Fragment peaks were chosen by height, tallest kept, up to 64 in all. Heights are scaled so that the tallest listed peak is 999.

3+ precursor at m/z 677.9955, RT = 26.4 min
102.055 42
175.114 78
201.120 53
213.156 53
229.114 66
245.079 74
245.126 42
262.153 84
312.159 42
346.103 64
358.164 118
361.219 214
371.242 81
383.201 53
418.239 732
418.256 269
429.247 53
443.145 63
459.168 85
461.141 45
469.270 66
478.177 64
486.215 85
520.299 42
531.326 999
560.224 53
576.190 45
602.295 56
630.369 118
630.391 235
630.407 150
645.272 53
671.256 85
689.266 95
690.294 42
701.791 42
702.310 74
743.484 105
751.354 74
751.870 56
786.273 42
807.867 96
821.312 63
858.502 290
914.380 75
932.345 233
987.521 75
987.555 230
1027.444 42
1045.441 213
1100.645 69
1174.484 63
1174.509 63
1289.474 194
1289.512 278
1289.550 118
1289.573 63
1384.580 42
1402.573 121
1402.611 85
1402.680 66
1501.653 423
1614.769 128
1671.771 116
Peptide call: LDDDTEDQIEDLVLGVSR - 99%
Modified residues: none
Explained intensity: 67%
Cleavages seen: 13 of 17
Neutral mass: 2030.965 Da
Peaks accounted for: 102.055 = immonium E, 201.120 = a2, 229.114 = b2, 245.079 = internal ED, 245.126 = y2-NH3, 262.153 = y2, 358.164 = internal IED, 361.219 = y3, 418.239 = y4, 459.168 = b4, 531.326 = y5, 560.224 = b5, 630.391 = y6, 671.256 = b6-H2O, 689.266 = b6, 743.484 = y7, 786.273 = b7-H2O, 858.502 = y8, 932.345 = b8, 987.555 = y9, 1027.444 = b9-H2O, 1045.441 = b9, 1100.645 = y10, 1174.484 = b10, 1289.512 = b11, 1384.580 = b12-H2O, 1402.573 = b12, 1501.653 = b13, 1614.769 = b14, 1671.771 = b15

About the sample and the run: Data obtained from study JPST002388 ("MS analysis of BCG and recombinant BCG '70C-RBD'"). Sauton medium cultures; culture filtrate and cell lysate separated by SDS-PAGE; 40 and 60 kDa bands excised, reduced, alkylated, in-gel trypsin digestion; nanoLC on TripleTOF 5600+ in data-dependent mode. Recorded for this sample: organism: Mycobacterium bovis BCG; medium: Sauton medium; extract: SDS-PAGE gel band, in-gel trypsin digest. The sample was digested using trypsin. Data were collected on TripleTOF 5600.